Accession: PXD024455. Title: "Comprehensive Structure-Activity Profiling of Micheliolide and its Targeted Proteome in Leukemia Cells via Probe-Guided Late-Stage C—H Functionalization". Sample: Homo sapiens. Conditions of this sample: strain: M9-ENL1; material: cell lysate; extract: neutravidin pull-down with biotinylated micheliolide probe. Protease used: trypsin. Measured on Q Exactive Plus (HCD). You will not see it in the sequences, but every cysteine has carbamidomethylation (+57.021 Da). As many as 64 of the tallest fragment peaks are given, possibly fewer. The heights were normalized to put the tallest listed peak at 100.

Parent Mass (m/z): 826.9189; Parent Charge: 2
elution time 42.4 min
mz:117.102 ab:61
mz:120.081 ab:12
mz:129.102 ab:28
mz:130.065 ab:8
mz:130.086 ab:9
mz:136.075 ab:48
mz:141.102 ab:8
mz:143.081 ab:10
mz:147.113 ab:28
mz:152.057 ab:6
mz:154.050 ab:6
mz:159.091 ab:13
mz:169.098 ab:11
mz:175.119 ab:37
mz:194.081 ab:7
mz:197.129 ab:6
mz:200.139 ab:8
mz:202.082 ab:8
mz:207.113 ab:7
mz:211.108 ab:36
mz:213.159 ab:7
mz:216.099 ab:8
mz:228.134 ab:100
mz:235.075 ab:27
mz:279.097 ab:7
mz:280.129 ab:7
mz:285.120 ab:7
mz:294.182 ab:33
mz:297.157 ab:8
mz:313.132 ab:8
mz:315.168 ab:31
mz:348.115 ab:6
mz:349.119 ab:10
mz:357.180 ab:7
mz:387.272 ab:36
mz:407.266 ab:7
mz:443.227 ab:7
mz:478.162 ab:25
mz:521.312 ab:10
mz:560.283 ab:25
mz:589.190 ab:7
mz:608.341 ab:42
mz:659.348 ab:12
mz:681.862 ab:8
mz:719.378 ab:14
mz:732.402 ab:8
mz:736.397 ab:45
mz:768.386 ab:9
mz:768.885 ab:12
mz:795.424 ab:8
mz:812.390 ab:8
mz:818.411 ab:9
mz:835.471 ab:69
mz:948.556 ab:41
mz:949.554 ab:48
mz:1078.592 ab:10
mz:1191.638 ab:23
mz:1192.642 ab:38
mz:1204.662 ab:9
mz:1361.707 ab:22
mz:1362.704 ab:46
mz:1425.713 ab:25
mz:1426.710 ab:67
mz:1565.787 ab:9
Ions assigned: 147.113 y(1) +K | 294.182 y(2) +F | 407.266 y(3) +L | 521.312 y(4) +N | 608.341 y(5) +S | 736.397 y(6) +Q | 835.471 y(7) +V | 948.556 y(8) +I | 1191.638 y(10) +NE | 1425.713 y(12) +SM[+15.9949] | 228.134 b(2) +VQ | 315.168 b(3) +S | 129.102 y(1)-H2O | 130.086 y(1)-NH3 | 719.378 y(6)-NH3 | 1361.707 y(12)-CH4SO | 768.386 y(13)-H2O^2+ | 768.885 y(13)-NH3^2+ | 211.108 b(2)-NH3 | 297.157 b(3)-H2O | 200.139 a(2) | 818.411 precursor-NH3^2+ | 202.082 int SN | 213.159 int IV | 216.099 int QS | 235.075 int SM[+15.9949] | 349.119 int SM[+15.9949]N | 357.180 int NEI | 443.227 int QSNL | 478.162 int SM[+15.9949]NE | 120.081 imm F | 949.554 y(8) M+1
Hits:
1. VQSM[+15.9949]NEIVQSNLFK: confident
PTMs: oxidation on M4
Share of listed intensity explained: 58%
Cleavages seen: 11 of 13
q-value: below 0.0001
Protein match: Dedicator of cytokinesis protein 2 (DOCK2, Q92608)
Protein positions: 836-849
Organism: Homo sapiens
Order not shown by the fragments: V1-Q2, N5-E6